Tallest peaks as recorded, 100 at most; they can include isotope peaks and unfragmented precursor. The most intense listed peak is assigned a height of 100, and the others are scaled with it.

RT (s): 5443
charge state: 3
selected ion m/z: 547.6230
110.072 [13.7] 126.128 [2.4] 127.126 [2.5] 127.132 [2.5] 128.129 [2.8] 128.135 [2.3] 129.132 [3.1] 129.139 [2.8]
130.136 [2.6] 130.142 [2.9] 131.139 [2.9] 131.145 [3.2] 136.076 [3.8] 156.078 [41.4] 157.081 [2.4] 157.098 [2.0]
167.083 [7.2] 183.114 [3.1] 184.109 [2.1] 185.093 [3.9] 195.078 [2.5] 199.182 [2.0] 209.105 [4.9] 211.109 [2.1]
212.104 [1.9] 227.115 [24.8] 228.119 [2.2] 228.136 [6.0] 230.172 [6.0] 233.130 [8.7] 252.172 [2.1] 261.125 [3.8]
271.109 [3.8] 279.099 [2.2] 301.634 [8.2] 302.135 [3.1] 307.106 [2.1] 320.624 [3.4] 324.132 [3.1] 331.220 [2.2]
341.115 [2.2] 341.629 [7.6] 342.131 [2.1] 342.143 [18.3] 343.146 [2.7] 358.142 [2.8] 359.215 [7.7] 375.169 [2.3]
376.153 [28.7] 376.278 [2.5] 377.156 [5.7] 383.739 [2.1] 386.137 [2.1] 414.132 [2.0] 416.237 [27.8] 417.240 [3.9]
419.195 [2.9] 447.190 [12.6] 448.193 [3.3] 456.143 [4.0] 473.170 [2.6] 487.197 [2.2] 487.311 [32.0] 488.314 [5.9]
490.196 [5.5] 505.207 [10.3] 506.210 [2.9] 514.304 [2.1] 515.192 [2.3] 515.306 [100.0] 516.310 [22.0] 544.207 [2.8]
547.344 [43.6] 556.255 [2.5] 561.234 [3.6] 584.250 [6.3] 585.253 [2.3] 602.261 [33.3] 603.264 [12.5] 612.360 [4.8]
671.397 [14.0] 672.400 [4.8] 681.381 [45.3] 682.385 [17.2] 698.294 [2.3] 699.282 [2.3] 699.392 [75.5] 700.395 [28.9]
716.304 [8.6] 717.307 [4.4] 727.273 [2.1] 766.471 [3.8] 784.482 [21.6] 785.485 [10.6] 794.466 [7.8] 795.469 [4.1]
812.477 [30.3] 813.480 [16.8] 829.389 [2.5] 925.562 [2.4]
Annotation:
* 156.078 = y1 +H
* 227.115 = y2 +A
* 342.143 = y3 +D
* 505.207 = y4 +Y
* 602.261 = y5 +P
* 301.634 = y5^2
* 716.304 = y6 +N
* 829.389 = y7 +I
* 359.215 = b1 +[TMT6plex]-E
* 416.237 = b2 +G
* 515.306 = b3 +V
* 612.360 = b4 +P
* 699.392 = b5 +S
* 812.477 = b6 +I
* 925.562 = b7 +I
* 209.105 = y2-H2O
* 324.132 = y3-H2O
* 487.197 = y4-H2O
* 584.250 = y5-H2O
* 698.294 = y6-H2O
* 699.282 = y6-NH3
* 681.381 = b5-H2O
* 794.466 = b6-H2O
* 331.220 = a1
* 487.311 = a3
* 671.397 = a5
* 784.482 = a6
* 157.098 = GV internal
* 167.083 = PS-H2O internal
* 184.109 = NP-CO internal
* 185.093 = PS internal
* 212.104 = NP internal
* 228.136 = IN internal
* 233.130 = PY-CO internal
* 261.125 = PY internal
* 279.099 = YD internal
* 375.169 = NPY internal
* 376.153 = PYD internal
* 447.190 = PYDA internal
* 490.196 = NPYD internal
* 110.072 = imm. H
* 136.076 = imm. Y
* 230.172 = intact tag
* 126.128 = reporter
* 127.126 = reporter
* 127.132 = reporter
* 128.129 = reporter
* 128.135 = reporter
* 129.132 = reporter
* 129.139 = reporter
* 130.136 = reporter
* 130.142 = reporter
* 131.139 = reporter
* 131.145 = reporter
* 157.081 = y1 M+1
* 228.119 = y2 M+1
* 302.135 = y5^2 M+1
* 343.146 = y3 M+1
* 377.156 = PYD internal M+1
* 417.240 = b2 M+1
* 448.193 = PYDA internal M+1
* 488.314 = a3 M+1
* 506.210 = y4 M+1
* 516.310 = b3 M+1
* 585.253 = y5-H2O M+1
* 603.264 = y5 M+1
* 672.400 = a5 M+1
* 682.385 = b5-H2O M+1
* 700.395 = b5 M+1
* 717.307 = y6 M+1
* 785.485 = a6 M+1
* 795.469 = b6-H2O M+1
* 813.480 = b6 M+1
Possible sequences:
1. [TMT6plex]-EGVPSIINPYDAH (confidence 0.99)
Calculated monoisotopic mass: 1639.8409 Da
Precursor error: +3.8 ppm
Backbone bonds with an ion: 12 of 12
Source protein: Electron transfer flavoprotein small subunit (Dhaf_2776, B8FX81)
Residues: 28-40

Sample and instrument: Sample: Desulfitobacterium hafniense DCB-2. Experimental condition: strain: DCB-2; material: cells; extract: OFF-Gel peptide fraction; fraction: 01. The protease here was trypsin. Fragmentation was carried out by HCD, with Orbitrap Fusion Lumos as the instrument.